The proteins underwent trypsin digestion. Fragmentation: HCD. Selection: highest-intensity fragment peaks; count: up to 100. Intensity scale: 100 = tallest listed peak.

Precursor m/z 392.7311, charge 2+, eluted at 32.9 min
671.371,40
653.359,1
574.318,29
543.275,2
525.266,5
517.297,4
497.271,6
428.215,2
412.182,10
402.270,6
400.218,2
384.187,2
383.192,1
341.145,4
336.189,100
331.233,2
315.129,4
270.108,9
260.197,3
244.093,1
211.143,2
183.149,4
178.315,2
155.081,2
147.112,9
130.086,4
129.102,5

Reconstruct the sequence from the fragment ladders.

Since the precursor at m/z 392.7311 has charge 2+, its neutral mass is 783.448 Da.

Reading from the C-terminal end, the y series starts at water plus a proton (19.018):
y1 147.112: +128.094 = K
y2 260.197: +113.085 = L/I
y3 331.233: +71.036 = A
y4 402.270: +71.037 = A
y5 517.297: +115.027 = D
y6 574.318: +57.021 = G
y7 671.371: +97.053 = P
MH+ exceeds the last y ion by 113.08, corresponding to L/I

b series, N-terminal end first, starting from the mass of a proton (1.007):
b2 211.143: +210.136 = possibly L/I + P
b4 383.192: +172.049 = possibly D + G
b6 525.266: +142.074 = a gap consistent with A + A
Last b -> MH+ - H2O (whole peptide): 241.18 = possibly K + L/I

The peptide that matches is LPGDAALK, with a calculated mass of 783.449 Da. Caveat: nothing in these steps tells L from I.

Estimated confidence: very strong
Ion assignments:
129.102 y1-H2O
130.086 y1-NH3
147.112 y1
155.081 internal PG
183.149 a2
211.143 b2
244.093 internal GDA
260.197 y2
270.108 internal PGD
315.129 internal GDAA
331.233 y3
336.189 y7^2
341.145 internal PGDA
383.192 b4
402.270 y4
412.182 internal PGDAA
497.271 a6
517.297 y5
525.266 b6
574.318 y6
653.359 y7-H2O
671.371 y7